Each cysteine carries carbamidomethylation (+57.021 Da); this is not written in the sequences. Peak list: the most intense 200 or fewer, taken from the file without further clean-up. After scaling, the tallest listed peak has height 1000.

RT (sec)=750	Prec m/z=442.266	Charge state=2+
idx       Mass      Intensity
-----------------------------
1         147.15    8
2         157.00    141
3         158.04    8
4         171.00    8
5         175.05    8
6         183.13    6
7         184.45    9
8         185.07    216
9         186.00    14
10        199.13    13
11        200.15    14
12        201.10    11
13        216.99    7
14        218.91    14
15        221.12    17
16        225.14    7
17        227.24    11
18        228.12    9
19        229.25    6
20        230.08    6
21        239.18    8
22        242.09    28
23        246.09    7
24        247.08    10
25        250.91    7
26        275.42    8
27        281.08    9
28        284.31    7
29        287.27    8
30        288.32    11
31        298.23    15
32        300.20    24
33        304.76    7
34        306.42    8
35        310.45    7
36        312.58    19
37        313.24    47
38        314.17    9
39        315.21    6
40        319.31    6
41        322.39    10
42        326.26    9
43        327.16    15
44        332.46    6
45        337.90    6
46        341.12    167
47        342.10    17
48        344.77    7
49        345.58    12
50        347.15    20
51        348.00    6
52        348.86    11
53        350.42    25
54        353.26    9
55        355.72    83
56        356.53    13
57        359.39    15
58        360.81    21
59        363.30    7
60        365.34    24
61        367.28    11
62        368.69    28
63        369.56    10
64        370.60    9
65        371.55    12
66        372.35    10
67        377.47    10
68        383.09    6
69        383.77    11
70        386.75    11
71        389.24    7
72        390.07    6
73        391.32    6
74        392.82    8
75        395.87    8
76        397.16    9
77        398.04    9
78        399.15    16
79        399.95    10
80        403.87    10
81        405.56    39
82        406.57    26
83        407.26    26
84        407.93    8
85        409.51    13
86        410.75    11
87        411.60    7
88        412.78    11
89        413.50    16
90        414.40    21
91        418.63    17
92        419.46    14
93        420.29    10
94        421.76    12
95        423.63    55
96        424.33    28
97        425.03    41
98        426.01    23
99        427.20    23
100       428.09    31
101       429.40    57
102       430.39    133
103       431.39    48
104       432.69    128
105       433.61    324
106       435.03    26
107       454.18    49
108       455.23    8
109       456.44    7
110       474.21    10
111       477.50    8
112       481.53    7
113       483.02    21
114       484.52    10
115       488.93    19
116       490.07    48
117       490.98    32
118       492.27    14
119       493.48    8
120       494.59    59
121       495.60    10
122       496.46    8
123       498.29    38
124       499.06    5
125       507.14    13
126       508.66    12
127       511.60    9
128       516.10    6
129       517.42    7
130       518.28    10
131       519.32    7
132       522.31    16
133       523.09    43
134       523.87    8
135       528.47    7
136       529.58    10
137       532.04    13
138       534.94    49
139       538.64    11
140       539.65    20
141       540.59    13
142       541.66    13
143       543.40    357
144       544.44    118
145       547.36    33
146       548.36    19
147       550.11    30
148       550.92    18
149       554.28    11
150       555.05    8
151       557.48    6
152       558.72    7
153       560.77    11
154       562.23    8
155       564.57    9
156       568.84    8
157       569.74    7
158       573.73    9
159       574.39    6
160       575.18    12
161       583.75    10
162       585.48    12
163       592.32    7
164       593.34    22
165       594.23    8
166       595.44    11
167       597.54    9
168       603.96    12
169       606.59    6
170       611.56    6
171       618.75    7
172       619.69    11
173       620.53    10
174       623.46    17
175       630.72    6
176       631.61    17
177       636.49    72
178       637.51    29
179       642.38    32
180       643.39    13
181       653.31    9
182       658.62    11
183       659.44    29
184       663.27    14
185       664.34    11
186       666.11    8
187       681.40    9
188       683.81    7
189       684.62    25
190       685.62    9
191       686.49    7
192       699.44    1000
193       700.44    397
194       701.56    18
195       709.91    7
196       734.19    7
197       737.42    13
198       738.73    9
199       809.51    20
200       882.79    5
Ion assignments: 157.00 [a2+] | 185.07 [b2+] | 242.09 [b3+] | 341.12 [b4+] | 430.39 [y4+] | 431.39 [y4+ iso1] | 433.61 [prec-H2O++] | 454.18 [b5+] | 455.23 [b5+ iso1] | 543.40 [y5+] | 544.44 [y5+ iso1] | 642.38 [y6+] | 643.39 [y6+ iso1] | 699.44 [y7+] | 700.44 [y7+ iso1]
Possible peptides:
#1 AIGVIPGEK, firm, 99%
Modified residues: none
Monoisotopic mass: 882.5175 Da
Cleavages seen: 4 of 8
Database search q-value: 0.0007
From protein: 60S ribosomal protein L28 (LEL_09125, A0A168CWV0)
Location: 59-67
Measured neutral mass: 882.517 Da

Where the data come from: Proteolysis: trypsin. These spectra were measured on LTQ Orbitrap. Fragment tolerance: 0.5 m/z.